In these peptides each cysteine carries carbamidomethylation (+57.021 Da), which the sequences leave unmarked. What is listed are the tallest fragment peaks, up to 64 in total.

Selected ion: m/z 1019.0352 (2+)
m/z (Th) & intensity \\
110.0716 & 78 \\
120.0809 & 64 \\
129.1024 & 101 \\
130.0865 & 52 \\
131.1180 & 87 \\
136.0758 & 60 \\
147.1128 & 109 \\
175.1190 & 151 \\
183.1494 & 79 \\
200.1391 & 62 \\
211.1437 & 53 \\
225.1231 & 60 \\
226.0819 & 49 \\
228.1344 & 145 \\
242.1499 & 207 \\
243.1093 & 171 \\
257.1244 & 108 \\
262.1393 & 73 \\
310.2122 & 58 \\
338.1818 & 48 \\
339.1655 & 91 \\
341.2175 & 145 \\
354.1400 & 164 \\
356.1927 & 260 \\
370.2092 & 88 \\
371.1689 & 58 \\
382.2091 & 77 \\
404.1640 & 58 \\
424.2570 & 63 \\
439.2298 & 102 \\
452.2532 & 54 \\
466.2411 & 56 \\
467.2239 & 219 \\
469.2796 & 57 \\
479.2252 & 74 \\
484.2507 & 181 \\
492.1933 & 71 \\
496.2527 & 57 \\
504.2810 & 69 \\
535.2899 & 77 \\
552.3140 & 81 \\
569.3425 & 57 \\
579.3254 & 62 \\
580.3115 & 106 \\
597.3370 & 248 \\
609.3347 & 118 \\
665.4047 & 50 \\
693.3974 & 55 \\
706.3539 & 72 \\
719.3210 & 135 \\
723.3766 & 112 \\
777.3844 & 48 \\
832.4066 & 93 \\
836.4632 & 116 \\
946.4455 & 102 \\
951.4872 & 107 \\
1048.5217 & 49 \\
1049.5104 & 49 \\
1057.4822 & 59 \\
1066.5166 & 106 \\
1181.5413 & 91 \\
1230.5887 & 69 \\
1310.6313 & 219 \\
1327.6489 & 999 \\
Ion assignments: {"147.1128": "y1+ +K", "262.1393": "y2+ +D", "492.1933": "y4+ +DD", "719.3210": "y6+ +NI", "832.4066": "y7+ +L", "946.4455": "y8+ +N", "1230.5887": "y11+ +GVQ", "1327.6489": "y12+ +P", "242.1499": "b2+ +IQ", "370.2092": "b3+ +Q", "484.2507": "b4+ +N", "597.3370": "b5+ +L", "129.1024": "y1-H2O+", "130.0865": "y1-NH3+", "1057.4822": "y9-NH3+", "1310.6313": "y12-NH3+", "225.1231": "b2-NH3+", "466.2411": "b4-H2O+", "467.2239": "b4-NH3+", "579.3254": "b5-H2O+", "580.3115": "b5-NH3+", "693.3974": "b6-NH3+", "569.3425": "a5+", "183.1494": "int(IP-CO)", "200.1391": "int(NL-CO)", "211.1437": "int(IP)", "228.1344": "int(NL)", "243.1093": "int(QN)", "257.1244": "int(QQ)", "341.2175": "int(NLI)", "356.1927": "int(QNL)", "371.1689": "int(QQN)", "382.2091": "int(PGVQ)", "469.2796": "int(QNLI)", "496.2527": "int(PGVQN)", "609.3347": "int(PGVQNL)"}
Peptide call: IQQNLIPGVQNLNIDDDK - 99%
Mods: none | Formula: C87H145N25O31 | Calculated mass: 2036.0538 Da | Share of listed intensity explained: 68% | Cleavage: one end was not made by the enzyme | Order taken from the database: I1-Q2, G8-Q10, N13-I14

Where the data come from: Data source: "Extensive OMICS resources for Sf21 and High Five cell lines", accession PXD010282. Organisms in this study: Spodoptera frugiperda and Trichoplusia ni. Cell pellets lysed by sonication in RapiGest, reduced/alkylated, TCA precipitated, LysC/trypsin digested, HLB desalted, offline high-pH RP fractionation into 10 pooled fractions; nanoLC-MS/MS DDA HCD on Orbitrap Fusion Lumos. Conditions of this sample: strain: Sf21; material: cells; extract: tryptic peptides, high pH reversed-phase prefractionated; method: MaxQuant Andromeda peak list, HCD FTMS. Proteolysis was carried out with trypsin. The peak lists were processed by MaxQuant, which moves fragments of known charge to their 1+ m/z.